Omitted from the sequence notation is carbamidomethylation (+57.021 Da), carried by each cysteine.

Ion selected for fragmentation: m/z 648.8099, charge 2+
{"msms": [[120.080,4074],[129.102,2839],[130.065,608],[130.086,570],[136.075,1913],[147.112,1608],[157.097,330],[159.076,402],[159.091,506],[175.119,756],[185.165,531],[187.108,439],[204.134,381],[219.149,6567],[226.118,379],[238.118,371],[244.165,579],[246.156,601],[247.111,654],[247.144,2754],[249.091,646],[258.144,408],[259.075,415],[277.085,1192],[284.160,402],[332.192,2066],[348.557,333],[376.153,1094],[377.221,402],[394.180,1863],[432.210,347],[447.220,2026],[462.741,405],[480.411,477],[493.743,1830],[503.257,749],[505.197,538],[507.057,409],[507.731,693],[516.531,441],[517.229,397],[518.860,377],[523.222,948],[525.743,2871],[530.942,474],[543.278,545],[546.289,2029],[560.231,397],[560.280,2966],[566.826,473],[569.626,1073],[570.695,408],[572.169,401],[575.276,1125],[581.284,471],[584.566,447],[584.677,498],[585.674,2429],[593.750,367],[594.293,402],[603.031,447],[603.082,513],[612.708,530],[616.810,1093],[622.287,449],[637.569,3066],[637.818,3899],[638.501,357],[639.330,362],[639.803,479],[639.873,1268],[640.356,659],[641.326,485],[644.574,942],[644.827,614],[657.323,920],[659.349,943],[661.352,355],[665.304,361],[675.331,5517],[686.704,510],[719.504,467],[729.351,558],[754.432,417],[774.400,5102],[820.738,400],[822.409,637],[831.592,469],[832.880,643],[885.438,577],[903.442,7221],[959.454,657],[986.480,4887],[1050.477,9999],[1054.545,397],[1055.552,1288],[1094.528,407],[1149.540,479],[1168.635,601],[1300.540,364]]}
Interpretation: FVM(+15.99)EVEVDGQK, confident
Calculated monoisotopic mass: 1295.6068 Da
Precursor error: -1.2 ppm
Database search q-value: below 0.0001
Order taken from the database: G9-Q10
Labelled peaks: imm F at 120.080, y1-H2O at 129.102, y1-NH3 at 130.086, y1 at 147.112, a2 at 219.149, int. VM(+15.99) at 247.111, b2 at 247.144, int. M(+15.99)E-CO at 249.091, y2-NH3 at 258.144, int. M(+15.99)E-H2O at 259.075, int. M(+15.99)E at 277.085, y3 at 332.192, int. VM(+15.99)E at 376.153, b3 at 394.180, y4 at 447.220, y9-CH4SO++ at 493.743, int. M(+15.99)EVE at 505.197, y9-NH3++ at 517.229, b4 at 523.222, y9++ at 525.743, y10-CH4SO++ at 543.278, y5 at 546.289, y10++ at 575.276, a5 at 594.293, p-CH4SO++ at 616.810, b5 at 622.287, p-H2O++ at 639.803, y6-H2O at 657.323, y6 at 675.331, y7 at 774.400, y8-H2O at 885.438, y8 at 903.442, y9-CH4SO at 986.480, y9 at 1050.477, y10 at 1149.540

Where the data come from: The origin of the sample is Homo sapiens. Experimental condition: strain: JVM2; material: nuclear protein extract; genotype: BioID2-SOX11 fusion; treatment: doxycycline 0.1 ug/mL and biotin 50 uM; time: 24 h; extract: streptavidin pull-down of biotinylated proteins. The protease here was trypsin. Which instrument and fragmentation? Orbitrap Fusion Lumos and HCD.